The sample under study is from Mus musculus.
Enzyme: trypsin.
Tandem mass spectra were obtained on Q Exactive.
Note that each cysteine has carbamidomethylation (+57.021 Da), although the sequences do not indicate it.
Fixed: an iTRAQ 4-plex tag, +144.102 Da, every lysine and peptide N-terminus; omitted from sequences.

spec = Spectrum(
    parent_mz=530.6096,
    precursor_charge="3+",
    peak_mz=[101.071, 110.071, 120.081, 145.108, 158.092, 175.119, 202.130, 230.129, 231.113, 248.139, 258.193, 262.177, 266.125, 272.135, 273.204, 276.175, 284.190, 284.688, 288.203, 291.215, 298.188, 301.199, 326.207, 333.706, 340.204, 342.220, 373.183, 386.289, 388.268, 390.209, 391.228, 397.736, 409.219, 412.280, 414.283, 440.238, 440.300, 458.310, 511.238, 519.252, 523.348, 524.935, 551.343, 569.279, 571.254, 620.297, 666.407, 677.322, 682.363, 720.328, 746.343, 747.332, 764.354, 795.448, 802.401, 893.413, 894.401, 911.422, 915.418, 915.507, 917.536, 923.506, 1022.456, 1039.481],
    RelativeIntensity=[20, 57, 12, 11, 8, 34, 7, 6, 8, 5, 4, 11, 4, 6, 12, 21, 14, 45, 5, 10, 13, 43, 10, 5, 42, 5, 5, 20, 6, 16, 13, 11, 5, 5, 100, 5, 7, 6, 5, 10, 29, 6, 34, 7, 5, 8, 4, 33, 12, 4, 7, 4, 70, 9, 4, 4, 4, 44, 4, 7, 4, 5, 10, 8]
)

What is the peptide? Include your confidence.
  GVLHQFSGTETNR (confidence 99%)

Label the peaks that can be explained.
101.071 [immonium Q] | 110.071 [immonium H] | 120.081 [immonium F] | 145.108 [intact tag] | 158.092 [y1-NH3] | 175.119 [y1] | 202.130 [b1] | 266.125 [int HQ] | 272.135 [y2-NH3] | 273.204 [a2] | 276.175 [b4^2] | 301.199 [b2] | 340.204 [b5^2] | 373.183 [y3-NH3] | 386.289 [a3] | 390.209 [y3] | 414.283 [b3] | 511.238 [y9-H2O^2] | 519.252 [y4] | 523.348 [a4] | 524.935 [p-NH3^3] | 551.343 [b4] | 620.297 [y5] | 677.322 [y6] | 746.343 [y7-H2O] | 747.332 [y7-NH3] | 764.354 [y7] | 893.413 [y8-H2O] | 894.401 [y8-NH3] | 911.422 [y8] | 1022.456 [y9-NH3] | 1039.481 [y9]

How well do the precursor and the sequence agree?
From the calculated m/z, 530.6099, an error of -0.6 ppm follows.

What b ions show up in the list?
b1, b2, b3, b4 and b5.

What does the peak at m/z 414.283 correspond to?
The ion at m/z 414.283 is b3, corresponding to the first 3 residues (GVL), charge 1+.

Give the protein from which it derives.
Adenylate kinase 4, mitochondrial (Ak4, Q9WUR9), residues 189 to 201.